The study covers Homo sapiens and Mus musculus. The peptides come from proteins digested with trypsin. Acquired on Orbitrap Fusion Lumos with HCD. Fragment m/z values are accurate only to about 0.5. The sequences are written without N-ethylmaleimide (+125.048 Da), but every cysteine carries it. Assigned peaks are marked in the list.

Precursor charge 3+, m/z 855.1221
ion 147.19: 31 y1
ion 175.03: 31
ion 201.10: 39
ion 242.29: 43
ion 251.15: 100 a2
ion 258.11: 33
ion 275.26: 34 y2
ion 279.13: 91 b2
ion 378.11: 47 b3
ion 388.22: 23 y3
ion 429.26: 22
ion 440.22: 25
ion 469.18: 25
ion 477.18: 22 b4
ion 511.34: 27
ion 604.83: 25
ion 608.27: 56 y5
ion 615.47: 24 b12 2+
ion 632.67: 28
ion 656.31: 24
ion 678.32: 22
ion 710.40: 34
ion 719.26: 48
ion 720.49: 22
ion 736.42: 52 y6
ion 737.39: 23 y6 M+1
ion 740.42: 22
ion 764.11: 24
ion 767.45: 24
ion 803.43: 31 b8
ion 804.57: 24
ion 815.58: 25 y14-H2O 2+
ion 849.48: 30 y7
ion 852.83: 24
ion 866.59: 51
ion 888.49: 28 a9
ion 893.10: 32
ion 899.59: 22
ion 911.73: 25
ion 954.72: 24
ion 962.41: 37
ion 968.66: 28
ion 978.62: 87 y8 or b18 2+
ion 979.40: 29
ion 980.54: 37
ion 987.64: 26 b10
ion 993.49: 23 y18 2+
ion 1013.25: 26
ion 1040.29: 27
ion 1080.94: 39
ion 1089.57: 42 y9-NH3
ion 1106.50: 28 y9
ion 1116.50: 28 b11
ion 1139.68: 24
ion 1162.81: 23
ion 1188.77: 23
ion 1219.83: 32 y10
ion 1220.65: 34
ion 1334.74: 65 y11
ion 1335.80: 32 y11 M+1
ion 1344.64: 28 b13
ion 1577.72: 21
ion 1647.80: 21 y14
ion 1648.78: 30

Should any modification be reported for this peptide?
No, there is none to report.

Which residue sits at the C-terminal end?
The residue is lysine (K).

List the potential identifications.
MFVVTGPALAEIDLQELQGYLQK, 0.99

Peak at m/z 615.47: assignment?
Assignment for m/z 615.47: b12 2+, i.e. the first 12 residues (MFVVTGPALAEI), charge 2+.

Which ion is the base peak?
That's a2 at m/z 251.15, in other words the first 2 residues (MF), charge 1+, minus CO.